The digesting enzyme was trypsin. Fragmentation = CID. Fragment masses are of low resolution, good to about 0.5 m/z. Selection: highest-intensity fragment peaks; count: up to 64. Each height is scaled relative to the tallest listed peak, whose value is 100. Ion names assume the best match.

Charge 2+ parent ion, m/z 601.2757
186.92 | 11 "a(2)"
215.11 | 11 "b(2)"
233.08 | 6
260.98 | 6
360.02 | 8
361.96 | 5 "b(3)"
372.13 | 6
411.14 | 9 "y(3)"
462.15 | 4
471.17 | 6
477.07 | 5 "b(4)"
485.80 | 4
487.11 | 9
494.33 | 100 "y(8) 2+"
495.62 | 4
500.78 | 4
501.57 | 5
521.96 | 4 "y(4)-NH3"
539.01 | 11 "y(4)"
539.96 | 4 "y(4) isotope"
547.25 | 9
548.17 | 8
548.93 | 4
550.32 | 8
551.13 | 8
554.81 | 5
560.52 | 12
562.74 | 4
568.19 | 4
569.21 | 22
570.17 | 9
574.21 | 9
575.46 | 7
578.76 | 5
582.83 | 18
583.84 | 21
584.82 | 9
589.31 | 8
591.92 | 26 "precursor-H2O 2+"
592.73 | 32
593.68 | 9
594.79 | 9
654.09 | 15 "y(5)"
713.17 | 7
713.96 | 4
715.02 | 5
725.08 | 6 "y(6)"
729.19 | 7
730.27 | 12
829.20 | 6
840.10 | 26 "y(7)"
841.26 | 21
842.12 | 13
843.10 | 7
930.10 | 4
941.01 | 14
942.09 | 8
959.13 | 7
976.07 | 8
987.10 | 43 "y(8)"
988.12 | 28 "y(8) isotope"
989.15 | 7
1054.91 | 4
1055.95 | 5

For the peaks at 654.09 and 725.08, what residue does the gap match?
The match is alanine (A): gap 70.99, residue mass 71.04.

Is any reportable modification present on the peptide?
Yes. To report: oxidation on M3.

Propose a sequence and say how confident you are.
TLM(ox)DADQYTK
Certainty: confident, 99%